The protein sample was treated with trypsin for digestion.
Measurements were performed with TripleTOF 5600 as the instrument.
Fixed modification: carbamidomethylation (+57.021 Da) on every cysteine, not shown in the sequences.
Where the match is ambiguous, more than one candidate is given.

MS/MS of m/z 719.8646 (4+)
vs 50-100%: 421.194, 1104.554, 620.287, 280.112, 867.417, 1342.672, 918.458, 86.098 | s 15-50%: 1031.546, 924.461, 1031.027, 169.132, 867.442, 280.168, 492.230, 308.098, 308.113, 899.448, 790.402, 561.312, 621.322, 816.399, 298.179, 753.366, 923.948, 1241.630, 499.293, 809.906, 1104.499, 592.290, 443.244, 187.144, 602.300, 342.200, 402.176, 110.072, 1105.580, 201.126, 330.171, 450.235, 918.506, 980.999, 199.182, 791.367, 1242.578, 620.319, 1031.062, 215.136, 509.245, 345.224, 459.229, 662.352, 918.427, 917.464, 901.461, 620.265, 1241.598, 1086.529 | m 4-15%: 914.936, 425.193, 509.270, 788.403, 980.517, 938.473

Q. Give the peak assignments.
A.
* 345.22 = y3 +LGR
* 662.35 = y6 +TSE
* 790.40 = y7 +Q
* 918.46 = y8 +Q
* 1104.55 = y9 +W
* 1241.60 = y10 +H
* 1342.67 = y11 +T
* 753.37 = y12 2+ +Y
* 809.91 = y13 2+ +I
* 867.42 = y14 2+ +D
* 923.95 = y15 2+ +L
* 980.52 = y16 2+ +L
* 1031.03 = y17 2+ +T
* 421.19 = b3 +CFL
* 492.23 = b4 +A
* 620.29 = b5 +Q
* 816.40 = b7 +PV
* 917.46 = b8 +T
* 1086.53 = y9-H2O
* 914.94 = y15-H2O 2+
* 899.45 = b8-H2O
* 1241.63 = b11-NH3
* 280.11 = a2
* 592.29 = a5
* 201.13 = internal VT
* 280.17 = internal PVT-H2O
* 298.18 = internal PVT
* 402.18 = internal YTH
* 425.19 = internal THW
* 86.10 = L/I immonium
* 110.07 = H immonium

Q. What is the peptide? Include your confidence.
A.
1) CFLAQPVTLLDIYTHWQQTSELGR	almost certain, 99%

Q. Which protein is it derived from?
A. Treacle protein (TCOF1, Q13428), residues 38 to 61.

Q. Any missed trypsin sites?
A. Zero.